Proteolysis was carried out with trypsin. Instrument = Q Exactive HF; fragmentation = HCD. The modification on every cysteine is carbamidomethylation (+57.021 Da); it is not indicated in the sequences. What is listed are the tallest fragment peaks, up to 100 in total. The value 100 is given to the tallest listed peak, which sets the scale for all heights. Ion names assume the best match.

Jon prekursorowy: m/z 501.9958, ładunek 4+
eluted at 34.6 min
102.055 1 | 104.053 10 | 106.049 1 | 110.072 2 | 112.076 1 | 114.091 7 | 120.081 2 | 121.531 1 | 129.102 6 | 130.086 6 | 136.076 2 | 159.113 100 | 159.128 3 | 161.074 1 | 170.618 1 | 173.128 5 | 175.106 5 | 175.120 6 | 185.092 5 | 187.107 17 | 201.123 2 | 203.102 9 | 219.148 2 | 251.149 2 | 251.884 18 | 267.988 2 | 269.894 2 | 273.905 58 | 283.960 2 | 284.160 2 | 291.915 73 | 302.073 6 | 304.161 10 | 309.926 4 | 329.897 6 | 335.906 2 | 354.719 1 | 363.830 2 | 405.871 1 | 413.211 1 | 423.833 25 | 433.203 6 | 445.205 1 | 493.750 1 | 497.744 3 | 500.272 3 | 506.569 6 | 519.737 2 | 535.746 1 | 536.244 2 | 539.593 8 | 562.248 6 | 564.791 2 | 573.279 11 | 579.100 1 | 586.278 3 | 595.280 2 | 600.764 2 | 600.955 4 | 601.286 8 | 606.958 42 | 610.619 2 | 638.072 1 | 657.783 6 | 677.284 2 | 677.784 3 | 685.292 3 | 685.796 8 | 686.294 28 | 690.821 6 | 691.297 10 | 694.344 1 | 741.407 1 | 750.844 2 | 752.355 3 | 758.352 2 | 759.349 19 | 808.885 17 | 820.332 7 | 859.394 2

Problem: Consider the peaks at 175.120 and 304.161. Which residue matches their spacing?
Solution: Gap 129.041: glutamate (E), residue mass 129.043.

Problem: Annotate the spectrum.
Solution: y1 at 175.120; y2 at 304.161; y3 at 433.203; y4 at 562.248; y5 at 691.297; y6 at 820.332; y10++ at 690.821; y11++ at 759.349; y11+++ at 506.569; y12++ at 808.885; y12+++ at 539.593; y13+++ at 573.279; y14+++ at 606.958; b2 at 187.107; y11-NH3++ at 750.844; a2 at 159.113; precursor-NH3++++ at 497.744; internal VT-CO at 173.128; internal TT-CO at 175.106; internal TT-H2O at 185.092; internal VT at 201.123; internal TT at 203.102; E immonium at 102.055; H immonium at 110.072; F immonium at 120.081

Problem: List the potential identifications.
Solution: SVTTVHRFEKEEEEER (confidence 0.99)

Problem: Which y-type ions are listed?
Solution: y1, y2, y3, y4, y5, y6, y10, y11, y12, y13 and y14.

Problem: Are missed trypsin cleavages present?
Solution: Number missed: 2, directly after R7 and K10.

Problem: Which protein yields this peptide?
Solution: Abscisic acid receptor PYL1 (PYL1, Q8VZS8), residues 149 to 164; it is shared, with other genes numbering 2.

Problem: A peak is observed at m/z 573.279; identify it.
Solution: Peak m/z 573.279 -> y13+++: the last 13 residues (TVHRFEKEEEEER), charge 3+.